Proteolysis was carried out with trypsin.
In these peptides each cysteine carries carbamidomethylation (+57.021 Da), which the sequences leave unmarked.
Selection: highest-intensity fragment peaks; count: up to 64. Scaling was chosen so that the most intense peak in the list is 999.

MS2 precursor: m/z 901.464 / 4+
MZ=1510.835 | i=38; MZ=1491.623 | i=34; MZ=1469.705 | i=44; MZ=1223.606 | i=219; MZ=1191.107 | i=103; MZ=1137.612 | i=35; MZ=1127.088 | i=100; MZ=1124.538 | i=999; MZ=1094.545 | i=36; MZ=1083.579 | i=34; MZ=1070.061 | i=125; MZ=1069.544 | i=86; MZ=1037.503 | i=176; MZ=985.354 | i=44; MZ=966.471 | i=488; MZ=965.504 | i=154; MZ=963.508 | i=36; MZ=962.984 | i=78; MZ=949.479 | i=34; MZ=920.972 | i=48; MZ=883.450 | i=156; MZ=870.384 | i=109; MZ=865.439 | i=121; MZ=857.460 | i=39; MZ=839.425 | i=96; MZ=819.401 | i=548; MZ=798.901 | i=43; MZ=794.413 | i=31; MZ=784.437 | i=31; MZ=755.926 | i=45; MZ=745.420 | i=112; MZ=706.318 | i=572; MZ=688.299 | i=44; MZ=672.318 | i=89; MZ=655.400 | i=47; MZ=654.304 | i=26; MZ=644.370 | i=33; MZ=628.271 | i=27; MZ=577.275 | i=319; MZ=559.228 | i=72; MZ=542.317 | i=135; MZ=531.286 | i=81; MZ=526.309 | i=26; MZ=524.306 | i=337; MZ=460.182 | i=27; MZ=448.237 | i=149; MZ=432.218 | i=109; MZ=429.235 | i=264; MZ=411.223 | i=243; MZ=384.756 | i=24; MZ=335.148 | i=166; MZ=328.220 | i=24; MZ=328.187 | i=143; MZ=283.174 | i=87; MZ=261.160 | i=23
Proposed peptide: DVLTIIEKPTGSKQPAGCLENQVSAFLEEICR, 0.99
Modified residues: only the fixed ones; Bond coverage: 15 of 31; Precursor neutral mass: 3601.827 Da
Peak identities: 335.148 = y2, 448.237 = y3, 577.275 = y4, 706.318 = y5, 819.401 = y6, 966.471 = y7, 1037.503 = y8, 1124.538 = y9, 1223.606 = y10, 328.187 = b3, 429.235 = b4, 542.317 = b5, 655.400 = b6, 784.437 = b7, 1510.835 = b14, 755.926 = b14++, 411.223 = b4-H2O, 524.306 = b5-H2O, 261.160 = int(FL), 328.220 = int(LTI), 460.182 = int(GCLE), 628.271 = int(PAGCLE)